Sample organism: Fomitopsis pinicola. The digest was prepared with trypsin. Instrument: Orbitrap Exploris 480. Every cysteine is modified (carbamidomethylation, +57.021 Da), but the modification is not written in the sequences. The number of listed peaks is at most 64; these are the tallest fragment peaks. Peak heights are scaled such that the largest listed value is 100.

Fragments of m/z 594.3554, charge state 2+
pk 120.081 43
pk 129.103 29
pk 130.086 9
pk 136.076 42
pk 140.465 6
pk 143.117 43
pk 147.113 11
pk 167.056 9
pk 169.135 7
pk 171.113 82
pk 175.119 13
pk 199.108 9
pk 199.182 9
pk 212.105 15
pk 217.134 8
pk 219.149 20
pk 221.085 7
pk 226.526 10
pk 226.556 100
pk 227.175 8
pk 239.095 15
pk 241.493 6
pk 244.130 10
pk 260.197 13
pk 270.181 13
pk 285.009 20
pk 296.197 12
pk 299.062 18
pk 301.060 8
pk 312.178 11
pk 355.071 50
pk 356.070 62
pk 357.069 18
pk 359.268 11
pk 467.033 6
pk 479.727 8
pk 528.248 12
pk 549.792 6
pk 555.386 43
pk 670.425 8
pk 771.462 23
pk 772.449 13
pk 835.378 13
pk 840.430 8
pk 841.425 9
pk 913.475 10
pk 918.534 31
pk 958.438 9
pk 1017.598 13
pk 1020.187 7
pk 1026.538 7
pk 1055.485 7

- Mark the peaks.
  120.081 is F immonium, 129.103 is y1-H2O, 130.086 is y1-NH3, 143.117 is a2, 147.113 is y1, 171.113 is b2, 260.197 is y2, 270.181 is b3, 296.197 is int(PVV), 359.268 is y3, 555.386 is y5, 771.462 is y7, 918.534 is y8, 1017.598 is y9

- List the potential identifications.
  VAVFTDPVVLK - 99%

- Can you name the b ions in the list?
  b2 and b3.

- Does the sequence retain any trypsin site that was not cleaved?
  No site was missed.

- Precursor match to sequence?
  theoretical_mz=594.3554; error=+0.1 ppm.